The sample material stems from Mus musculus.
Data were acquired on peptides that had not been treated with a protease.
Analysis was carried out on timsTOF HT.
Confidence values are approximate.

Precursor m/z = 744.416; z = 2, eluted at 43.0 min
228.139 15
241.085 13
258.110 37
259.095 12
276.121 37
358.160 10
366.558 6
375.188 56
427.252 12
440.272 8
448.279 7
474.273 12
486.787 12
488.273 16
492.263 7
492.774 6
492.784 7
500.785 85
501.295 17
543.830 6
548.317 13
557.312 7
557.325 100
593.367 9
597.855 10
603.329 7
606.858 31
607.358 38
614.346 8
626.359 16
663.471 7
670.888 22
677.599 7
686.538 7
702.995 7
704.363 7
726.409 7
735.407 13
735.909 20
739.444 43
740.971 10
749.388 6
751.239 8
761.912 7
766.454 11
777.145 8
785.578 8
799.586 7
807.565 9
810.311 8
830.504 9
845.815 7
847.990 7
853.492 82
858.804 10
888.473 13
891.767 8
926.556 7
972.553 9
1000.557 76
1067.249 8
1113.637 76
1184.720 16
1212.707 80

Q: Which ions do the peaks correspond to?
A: y2 +QE (276.121); y3 +V (375.188); y4 +L (488.273); y6 +NF (749.388); b6 (626.359); b7 +I (739.444); b8 +N (853.492); b8^2 (427.252); b9 +F (1000.557); b9^2 (500.785); b10 +L (1113.637); b10^2 (557.325); b11 +V (1212.707); b11^2 (606.858); b12^2 +Q (670.888); y2-H2O (258.110); y2-NH3 (259.095); y3-NH3 (358.160); b9-NH3^2 (492.263); b10-H2O^2 (548.317); b11-H2O^2 (597.855); a11 (1184.720); precursor-H2O^2 (735.407); precursor-NH3^2 (735.909); int NFLV (474.273); b11^2+i (607.358)

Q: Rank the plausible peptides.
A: SPRTALINFLVQE, probability 99%

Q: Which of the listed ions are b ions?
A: b6, b7, b8, b9, b10, b11 and b12.

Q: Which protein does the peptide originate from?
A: Probable leucine--tRNA ligase, mitochondrial (Lars2, Q8VDC0), residues 890 to 902.

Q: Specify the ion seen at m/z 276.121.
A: Assignment for m/z 276.121: y2, i.e. the last 2 residues (QE), charge 1+.

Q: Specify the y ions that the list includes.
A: y2, y3, y4 and y6.